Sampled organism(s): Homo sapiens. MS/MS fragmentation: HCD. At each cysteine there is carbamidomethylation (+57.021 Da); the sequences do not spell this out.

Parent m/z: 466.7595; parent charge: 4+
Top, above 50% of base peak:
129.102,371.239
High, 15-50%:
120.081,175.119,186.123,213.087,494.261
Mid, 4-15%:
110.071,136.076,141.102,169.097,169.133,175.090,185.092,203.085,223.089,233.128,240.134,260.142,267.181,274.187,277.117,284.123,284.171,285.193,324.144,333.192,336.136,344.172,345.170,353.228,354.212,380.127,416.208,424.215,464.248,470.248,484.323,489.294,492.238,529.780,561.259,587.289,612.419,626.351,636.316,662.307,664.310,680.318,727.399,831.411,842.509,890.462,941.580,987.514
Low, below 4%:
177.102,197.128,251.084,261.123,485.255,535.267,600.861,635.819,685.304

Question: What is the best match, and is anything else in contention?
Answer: KVCFEMKVTEKIPVR 0.99

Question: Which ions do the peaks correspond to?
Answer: 120.081 F immonium; 175.119 y1; 186.123 y3++; 274.187 y2; 324.144 b5-NH3++; 353.228 y3-H2O; 354.212 y3-NH3; 371.239 y3; 484.323 y4; 535.267 b4; 600.861 y10++; 612.419 y5; 636.316 a5; 664.310 b5; 842.509 y7; 941.580 y8

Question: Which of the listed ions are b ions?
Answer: b4 and b5.